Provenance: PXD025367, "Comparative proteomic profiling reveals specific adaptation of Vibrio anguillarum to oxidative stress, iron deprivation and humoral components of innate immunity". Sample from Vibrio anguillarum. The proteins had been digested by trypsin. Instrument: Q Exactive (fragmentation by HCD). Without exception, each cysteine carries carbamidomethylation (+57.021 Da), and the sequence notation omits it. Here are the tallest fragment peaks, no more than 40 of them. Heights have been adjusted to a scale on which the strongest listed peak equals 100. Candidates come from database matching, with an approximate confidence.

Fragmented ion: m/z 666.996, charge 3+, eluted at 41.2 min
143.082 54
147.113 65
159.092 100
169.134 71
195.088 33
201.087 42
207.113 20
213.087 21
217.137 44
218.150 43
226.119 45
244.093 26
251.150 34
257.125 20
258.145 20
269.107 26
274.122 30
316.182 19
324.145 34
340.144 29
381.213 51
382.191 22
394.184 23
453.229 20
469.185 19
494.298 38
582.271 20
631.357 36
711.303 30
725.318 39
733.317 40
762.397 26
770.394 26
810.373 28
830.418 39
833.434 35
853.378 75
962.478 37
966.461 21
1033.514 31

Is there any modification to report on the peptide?
Yes (carbamylation on the N-terminus).

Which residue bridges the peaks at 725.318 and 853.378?
The spacing of 128.060 matches glutamine (Q), whose residue mass is 128.059.

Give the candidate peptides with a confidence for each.
(carb)-VMWHGAQIAEAMHLYAK - 0.90

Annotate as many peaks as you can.
| m/z | ion |
|---|---|
| 143.082 | b1+ |
| 147.113 | y1+ |
| 159.092 | Imm-W |
| 195.088 | internal HG |
| 201.087 | internal AE |
| 218.150 | y2+ |
| 251.150 | internal HL |
| 257.125 | internal GAQ |
| 269.107 | internal MH |
| 274.122 | b2+ |
| 316.182 | y5++ |
| 324.145 | internal WH |
| 340.144 | internal AMH |
| 381.213 | y3+ |
| 382.191 | internal MHL |
| 394.184 | internal HGAQ |
| 453.229 | internal AMHL |
| 469.185 | internal EAMH |
| 494.298 | y4+ |
| 631.357 | y5+ |
| 725.318 | b6+ |
| 762.397 | y6+ |
| 770.394 | y14++ |
| 833.434 | y7+ |
| 853.378 | b7+ |
| 962.478 | y8+ |
| 966.461 | b8+ |
| 1033.514 | y9+ |

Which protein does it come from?
Glutathione reductase (ERJ77_13945, A0AAW4BF04), residues 56 to 72 (not unique: other genes encoding it, 4).

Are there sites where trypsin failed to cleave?
None present.

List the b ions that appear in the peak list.
b1, b2, b6, b7 and b8.

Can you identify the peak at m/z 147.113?
The peak at m/z 147.113 belongs to y1+, i.e. the last residue (K), charge 1+.